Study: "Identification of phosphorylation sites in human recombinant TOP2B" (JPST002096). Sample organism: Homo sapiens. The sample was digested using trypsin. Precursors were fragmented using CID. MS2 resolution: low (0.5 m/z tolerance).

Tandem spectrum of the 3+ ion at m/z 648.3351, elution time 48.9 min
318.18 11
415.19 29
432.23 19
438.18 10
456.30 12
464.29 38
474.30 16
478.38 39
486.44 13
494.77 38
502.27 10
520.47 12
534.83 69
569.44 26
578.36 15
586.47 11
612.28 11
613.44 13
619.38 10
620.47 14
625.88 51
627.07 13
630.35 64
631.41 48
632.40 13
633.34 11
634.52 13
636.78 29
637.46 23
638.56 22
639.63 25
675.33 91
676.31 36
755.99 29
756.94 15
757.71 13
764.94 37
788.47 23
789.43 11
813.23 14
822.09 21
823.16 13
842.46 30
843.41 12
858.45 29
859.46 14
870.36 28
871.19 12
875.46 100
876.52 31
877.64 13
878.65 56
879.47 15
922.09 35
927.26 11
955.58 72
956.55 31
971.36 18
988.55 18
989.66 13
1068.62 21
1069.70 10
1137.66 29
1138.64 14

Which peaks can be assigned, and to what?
[(875.46, "y8+"), (675.33, "y6+"), (955.58, "b9+"), (534.83, "b10++"), (625.88, "b12-H2O++"), (478.38, "b9++"), (494.77, "y9++"), (764.94, "y14++"), (676.31, "y6+ M+1"), (876.52, "y8+ M+1"), (956.55, "b9+ M+1"), (415.19, "b4+"), (858.45, "y8-NH3+"), (569.44, "b11-H2O++"), (788.47, "y7+"), (1068.62, "b10+"), (988.55, "y9+"), (578.36, "b11++"), (859.46, "y8-NH3+ M+1"), (989.66, "y9+ M+1"), (789.43, "y7+ M+1"), (1069.70, "b10+ M+1")]

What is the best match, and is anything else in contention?
VSIDPESNIISIWNNGKG (prob. 0.99)